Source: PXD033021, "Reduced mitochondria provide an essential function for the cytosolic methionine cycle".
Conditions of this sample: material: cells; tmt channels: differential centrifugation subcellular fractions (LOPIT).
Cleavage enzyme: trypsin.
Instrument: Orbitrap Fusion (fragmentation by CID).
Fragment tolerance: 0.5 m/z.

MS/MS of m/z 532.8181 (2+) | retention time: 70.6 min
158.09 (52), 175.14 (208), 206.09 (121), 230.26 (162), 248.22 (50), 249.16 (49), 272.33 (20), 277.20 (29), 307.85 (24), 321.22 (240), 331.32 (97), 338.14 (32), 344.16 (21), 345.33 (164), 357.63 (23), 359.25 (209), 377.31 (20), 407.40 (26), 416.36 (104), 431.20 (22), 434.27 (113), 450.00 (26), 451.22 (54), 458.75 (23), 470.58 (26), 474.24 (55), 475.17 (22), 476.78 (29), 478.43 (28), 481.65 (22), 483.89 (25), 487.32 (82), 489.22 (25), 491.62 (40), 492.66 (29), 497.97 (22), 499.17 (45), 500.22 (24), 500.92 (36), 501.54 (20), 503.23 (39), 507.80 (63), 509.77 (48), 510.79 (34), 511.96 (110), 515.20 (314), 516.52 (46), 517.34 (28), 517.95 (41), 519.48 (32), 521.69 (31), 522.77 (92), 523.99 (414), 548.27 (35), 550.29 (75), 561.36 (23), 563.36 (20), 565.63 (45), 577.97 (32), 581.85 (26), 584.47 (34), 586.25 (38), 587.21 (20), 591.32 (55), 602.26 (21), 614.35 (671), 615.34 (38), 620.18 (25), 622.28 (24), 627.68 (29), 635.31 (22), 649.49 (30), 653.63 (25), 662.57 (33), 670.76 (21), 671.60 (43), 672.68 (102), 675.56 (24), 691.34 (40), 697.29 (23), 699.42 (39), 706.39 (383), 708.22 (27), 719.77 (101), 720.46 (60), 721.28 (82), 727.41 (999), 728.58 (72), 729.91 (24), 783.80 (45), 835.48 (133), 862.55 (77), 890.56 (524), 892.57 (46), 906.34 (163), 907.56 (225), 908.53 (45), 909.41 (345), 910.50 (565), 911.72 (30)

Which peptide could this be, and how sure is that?
[TMT6plex]-EGVVLYR
Reliability: firm, 99%

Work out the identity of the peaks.
158.09 [y1-17], 175.14 [y1], 321.22 [y2-17], 331.32 [a1], 338.14 [y2], 359.25 [b1], 416.36 [b2], 434.27 [y3-17], 451.22 [y3], 487.32 [a3], 515.20 [b3], 523.99 [parent-18^2], 550.29 [y4], 614.35 [b4], 615.34 [b4 iso1], 649.49 [y5], 706.39 [y6], 727.41 [b5], 728.58 [b5 iso1], 890.56 [b6]